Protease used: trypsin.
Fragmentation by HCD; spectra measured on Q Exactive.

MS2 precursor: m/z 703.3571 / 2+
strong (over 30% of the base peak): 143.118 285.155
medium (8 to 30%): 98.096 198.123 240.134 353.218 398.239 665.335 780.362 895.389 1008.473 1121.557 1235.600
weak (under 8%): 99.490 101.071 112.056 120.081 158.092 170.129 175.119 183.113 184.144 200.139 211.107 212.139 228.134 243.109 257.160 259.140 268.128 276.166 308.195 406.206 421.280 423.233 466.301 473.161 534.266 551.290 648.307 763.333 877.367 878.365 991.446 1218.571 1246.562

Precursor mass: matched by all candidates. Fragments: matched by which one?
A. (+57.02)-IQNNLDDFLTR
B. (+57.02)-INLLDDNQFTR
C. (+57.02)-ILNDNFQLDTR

Option B. Counting the matched b and y ions gives 3 for A, 12 for B and 5 for C.

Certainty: 0.85
Fragment ions: 101.071 Q immonium, 120.081 F immonium, 143.118 a1, 158.092 y1-NH3, 175.119 y1, 200.139 internal NL-CO, 228.134 internal NL, 243.109 internal NQ, 257.160 a2, 259.140 y2-NH3, 268.128 b2-NH3, 276.166 y2, 285.155 b2, 398.239 b3, 406.206 y3-NH3, 423.233 y3, 473.161 internal DDNQ, 534.266 y4-NH3, 551.290 y4, 648.307 y5-NH3, 665.335 y5, 763.333 y6-NH3, 780.362 y6, 878.365 y7-NH3, 895.389 y7, 991.446 y8-NH3, 1008.473 y8, 1121.557 y9, 1218.571 y10-NH3, 1235.600 y10